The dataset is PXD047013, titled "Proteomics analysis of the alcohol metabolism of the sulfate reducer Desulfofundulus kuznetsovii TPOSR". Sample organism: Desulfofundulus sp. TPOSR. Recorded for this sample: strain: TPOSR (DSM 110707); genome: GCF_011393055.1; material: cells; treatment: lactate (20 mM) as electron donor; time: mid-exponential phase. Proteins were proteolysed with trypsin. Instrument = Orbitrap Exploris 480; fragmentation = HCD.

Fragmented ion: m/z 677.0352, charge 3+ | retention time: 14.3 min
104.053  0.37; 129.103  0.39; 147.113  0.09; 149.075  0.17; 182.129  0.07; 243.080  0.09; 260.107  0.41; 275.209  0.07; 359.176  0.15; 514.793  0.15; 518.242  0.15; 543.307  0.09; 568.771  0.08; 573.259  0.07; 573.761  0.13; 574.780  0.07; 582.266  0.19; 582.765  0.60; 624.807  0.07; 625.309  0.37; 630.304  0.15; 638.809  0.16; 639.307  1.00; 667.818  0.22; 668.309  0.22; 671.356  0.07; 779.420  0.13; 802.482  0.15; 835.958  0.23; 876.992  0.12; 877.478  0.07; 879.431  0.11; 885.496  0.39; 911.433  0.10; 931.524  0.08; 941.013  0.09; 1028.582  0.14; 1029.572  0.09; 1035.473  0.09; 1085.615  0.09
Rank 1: MQVLKE[Methyl]NSGPENAQTLKK (possible, 55%); alternatively MQVLK[Methyl]ENSGPENAQTLKK (unlikely, 30%)
Too few site-determining ions to place the modification firmly.
From protein: endopeptidase La (SAMN02745219_00817, A0A1M6D3Z8)
Location: 134-151
Assignments (top candidate): 147.113 y1 | 275.209 y2 | 802.482 y7 | 931.524 y8 | 1028.582 y9 | 514.793 y9 2+ | 543.307 y10 2+ | 779.420 y14 2+ | 835.958 y15 2+ | 885.496 y16 2+ | 260.107 b2 | 359.176 b3 | 129.103 y1-H2O | 941.013 y17-NH3 2+ | 243.080 b2-NH3 | 671.356 p-NH3 3+ | 104.053 M immonium